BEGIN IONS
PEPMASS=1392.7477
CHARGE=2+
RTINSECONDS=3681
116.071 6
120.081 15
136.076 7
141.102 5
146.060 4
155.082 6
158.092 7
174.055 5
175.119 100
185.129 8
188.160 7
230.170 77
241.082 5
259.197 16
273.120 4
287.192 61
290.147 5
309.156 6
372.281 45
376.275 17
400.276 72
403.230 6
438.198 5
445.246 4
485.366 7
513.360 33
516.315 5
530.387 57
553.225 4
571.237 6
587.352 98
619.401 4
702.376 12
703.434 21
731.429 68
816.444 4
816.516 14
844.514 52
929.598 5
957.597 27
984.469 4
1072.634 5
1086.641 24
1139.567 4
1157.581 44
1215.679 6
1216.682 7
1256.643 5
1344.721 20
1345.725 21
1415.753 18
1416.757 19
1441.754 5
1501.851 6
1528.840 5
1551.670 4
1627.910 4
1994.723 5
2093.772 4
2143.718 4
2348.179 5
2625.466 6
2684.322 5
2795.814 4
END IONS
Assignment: (tmt)-GLLW(diox)LLEEEALVPGATEDALLDR, 90%
Calculated mass: 2783.4796 Da | Cleavages seen: 18 of 22 | From protein: Unconventional myosin-XVIIIa (Myo18a, Q9JMH9) | Protein positions: 874-896 | Precursor neutral mass: 2783.481 Da
Assignments: 155.08 -> internal PG, 158.09 -> y1-NH3, 175.12 -> y1, 185.13 -> internal AL, 230.17 -> intact tag, 259.20 -> a1, 273.12 -> y2-NH3, 287.19 -> b1, 290.15 -> y2, 372.28 -> a2, 400.28 -> b2, 403.23 -> y3, 445.25 -> internal LLW(diox), 485.37 -> a3, 513.36 -> b3, 516.32 -> y4, 571.24 -> internal PGATED, 587.35 -> y5, 702.38 -> y6, 703.43 -> a4, 731.43 -> b4, 816.52 -> a5, 844.51 -> b5, 929.60 -> a6, 957.60 -> b6, 1086.64 -> b7, 1139.57 -> y11-H2O, 1157.58 -> y11, 1215.68 -> b8, 1216.68 -> b8 iso1, 1256.64 -> y12, 1344.72 -> b9, 1345.73 -> b9 iso1, 1415.75 -> b10, 1416.76 -> b10 iso1, 1528.84 -> b11, 1627.91 -> b12

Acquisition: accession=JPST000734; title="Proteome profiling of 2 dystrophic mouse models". Material from Mus musculus was analysed. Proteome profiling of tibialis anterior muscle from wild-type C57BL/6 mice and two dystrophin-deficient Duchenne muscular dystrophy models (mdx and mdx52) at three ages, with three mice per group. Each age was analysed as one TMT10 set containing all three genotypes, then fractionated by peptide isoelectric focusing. Sample conditions: strain: C57BL/6 background; material: tibialis anterior muscle; health: mixed: healthy and Duchenne muscular dystrophy models; multiplexed genotypes: wild type, mdx, mdx52 (3 mice each); fraction: IEF fraction 07. Digestion was done with trypsin. Fragment spectra were generated by HCD and measured on Q Exactive.